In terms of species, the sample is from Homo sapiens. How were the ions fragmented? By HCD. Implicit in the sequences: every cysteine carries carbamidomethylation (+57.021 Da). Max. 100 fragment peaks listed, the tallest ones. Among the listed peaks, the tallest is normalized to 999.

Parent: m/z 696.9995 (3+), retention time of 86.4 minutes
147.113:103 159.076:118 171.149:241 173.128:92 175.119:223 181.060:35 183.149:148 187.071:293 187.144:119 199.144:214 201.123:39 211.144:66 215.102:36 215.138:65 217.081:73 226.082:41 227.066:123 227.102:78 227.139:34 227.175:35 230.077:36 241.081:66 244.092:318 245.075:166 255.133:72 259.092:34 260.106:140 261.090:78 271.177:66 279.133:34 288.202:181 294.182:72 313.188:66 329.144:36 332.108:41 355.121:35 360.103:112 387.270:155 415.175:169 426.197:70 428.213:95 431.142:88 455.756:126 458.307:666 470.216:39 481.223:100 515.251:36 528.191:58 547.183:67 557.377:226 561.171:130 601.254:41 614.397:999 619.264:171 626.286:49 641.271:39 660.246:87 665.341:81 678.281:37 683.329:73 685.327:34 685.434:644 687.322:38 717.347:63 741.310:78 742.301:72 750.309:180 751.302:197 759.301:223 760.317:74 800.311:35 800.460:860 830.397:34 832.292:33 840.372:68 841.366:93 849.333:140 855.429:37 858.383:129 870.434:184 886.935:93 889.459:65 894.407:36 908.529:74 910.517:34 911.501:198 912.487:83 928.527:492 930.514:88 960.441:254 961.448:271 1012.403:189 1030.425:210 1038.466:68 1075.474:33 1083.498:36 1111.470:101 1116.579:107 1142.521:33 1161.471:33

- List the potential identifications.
  VVNDSEDVDGMQDAGVAVLR (prob. 99%)

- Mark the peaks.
  159.076 -> int DA-CO, 171.149 -> a2, 175.119 -> y1, 187.071 -> int DA, 199.144 -> b2, 215.102 -> int DV, 217.081 -> int SE, 227.066 -> int ED-H2O, 230.077 -> int ND, 244.092 -> int QD, 245.075 -> int ED, 260.106 -> int MQ, 271.177 -> y2-NH3, 288.202 -> y2, 313.188 -> b3, 329.144 -> int VND, 332.108 -> int DSE, 387.270 -> y3, 428.213 -> b4, 455.756 -> y9-H2O++, 458.307 -> y4, 557.377 -> y5, 614.397 -> y6, 685.434 -> y7, 741.310 -> b7-H2O, 800.460 -> y8, 840.372 -> b8-H2O, 858.383 -> b8, 910.517 -> y9-H2O, 911.501 -> y9-NH3, 928.527 -> y9, 1030.425 -> b10, 1116.579 -> y11, 1161.471 -> b11

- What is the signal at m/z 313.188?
  m/z: 313.188 | Ion: b3 | Description: the first 3 residues (VVN), charge 1+

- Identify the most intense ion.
  The ion y6 gives the peak at m/z 614.397; it corresponds to the last 6 residues (GVAVLR), charge 1+.